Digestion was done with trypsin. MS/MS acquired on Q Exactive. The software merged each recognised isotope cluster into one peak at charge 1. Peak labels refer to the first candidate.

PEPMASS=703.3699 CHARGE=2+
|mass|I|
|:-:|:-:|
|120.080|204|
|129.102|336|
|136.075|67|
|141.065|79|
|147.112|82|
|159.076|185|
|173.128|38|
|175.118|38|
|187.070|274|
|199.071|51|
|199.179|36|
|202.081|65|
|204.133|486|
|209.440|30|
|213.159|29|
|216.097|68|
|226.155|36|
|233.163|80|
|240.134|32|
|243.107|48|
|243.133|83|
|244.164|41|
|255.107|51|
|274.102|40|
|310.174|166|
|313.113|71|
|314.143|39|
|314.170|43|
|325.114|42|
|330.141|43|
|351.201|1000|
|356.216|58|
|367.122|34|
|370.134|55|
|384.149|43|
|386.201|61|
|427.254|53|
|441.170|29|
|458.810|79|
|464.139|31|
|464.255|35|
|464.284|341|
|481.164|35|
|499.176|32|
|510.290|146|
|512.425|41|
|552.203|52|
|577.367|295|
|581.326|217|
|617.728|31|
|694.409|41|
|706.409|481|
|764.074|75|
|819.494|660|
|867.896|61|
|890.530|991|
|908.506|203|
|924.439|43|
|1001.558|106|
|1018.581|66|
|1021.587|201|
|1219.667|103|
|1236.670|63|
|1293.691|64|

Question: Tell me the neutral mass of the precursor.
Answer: From (m/z − 1.00728) × 2 we get 1404.725 Da.

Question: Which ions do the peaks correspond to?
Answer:
147.112 → y1 +K
204.133 → y2 +G
351.201 → y3 +F
464.284 → y4 +I
577.367 → y5 +L
706.409 → y6 +E
819.494 → y7 +L
890.530 → y8 +A
1018.581 → y9 +Q
1219.667 → y11 +SN
187.070 → b2 +GE
274.102 → b3 +S
129.102 → y1-H2O
1001.558 → y9-NH3
370.134 → b4-H2O
499.176 → b5-NH3
924.439 → b9-H2O
159.076 → a2
202.081 → int(SN)
243.107 → int(NQ)
243.133 → int(LE)
314.143 → int(NQA)
314.170 → int(ALE)
330.141 → int(SNQ)
356.216 → int(LEL)
427.254 → int(ALEL)
120.080 → F immonium

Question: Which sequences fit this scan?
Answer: GESNQALELIFGK
P(correct): 99%

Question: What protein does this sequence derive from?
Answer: E3 ubiquitin-protein ligase UPL1 (UPL1, Q8GY23), residues 1528 to 1540 (other genes whose proteins hold it: 3).

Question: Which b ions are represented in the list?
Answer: b2 and b3.

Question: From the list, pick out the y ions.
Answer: y1, y2, y3, y4, y5, y6, y7, y8, y9 and y11.

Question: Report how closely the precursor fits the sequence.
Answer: The deviation from the calculated m/z of 703.3697 is +0.3 ppm.